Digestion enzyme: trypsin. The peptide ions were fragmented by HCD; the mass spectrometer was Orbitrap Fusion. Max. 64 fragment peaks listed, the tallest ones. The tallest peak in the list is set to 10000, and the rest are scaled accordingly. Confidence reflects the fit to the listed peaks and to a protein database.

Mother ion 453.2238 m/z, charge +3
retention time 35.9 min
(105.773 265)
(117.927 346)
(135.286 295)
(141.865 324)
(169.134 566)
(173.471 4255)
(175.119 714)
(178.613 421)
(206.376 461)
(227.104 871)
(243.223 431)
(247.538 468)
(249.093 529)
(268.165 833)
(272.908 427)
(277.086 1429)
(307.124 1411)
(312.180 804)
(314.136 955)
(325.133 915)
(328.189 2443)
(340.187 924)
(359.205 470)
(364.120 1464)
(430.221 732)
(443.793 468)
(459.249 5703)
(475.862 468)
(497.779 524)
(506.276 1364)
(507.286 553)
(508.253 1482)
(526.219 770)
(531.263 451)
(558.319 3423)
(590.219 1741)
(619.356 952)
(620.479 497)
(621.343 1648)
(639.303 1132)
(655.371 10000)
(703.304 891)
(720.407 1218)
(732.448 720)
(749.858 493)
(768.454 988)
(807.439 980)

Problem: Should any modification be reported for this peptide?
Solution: Yes, namely oxidation on M1.

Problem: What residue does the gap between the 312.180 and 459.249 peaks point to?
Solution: A difference of 147.069 is observed; it matches phenylalanine (F), residue mass 147.068.

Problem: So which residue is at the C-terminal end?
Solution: Arginine (R).

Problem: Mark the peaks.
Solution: y1 (175.12), internal-PE (227.10), a2 (249.09), b2 (277.09), y2 (312.18), internal-ESP (314.14), y5^2 (328.19), internal-PEL (340.19), b3 (364.12), y3 (459.25), y8^2 (497.78), b5-CH4SO (526.22), y4 (558.32), b5 (590.22), b6-CH4SO (639.30), y5 (655.37), b6 (703.30), y6 (768.45)

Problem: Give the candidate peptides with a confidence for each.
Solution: M(+15.99)ESPELPVFHR
Confidence: 99%

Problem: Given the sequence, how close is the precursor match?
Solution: Calculated m/z 453.2238 implies an error of 0.0 ppm.

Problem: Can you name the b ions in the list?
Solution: b2, b3, b5 and b6.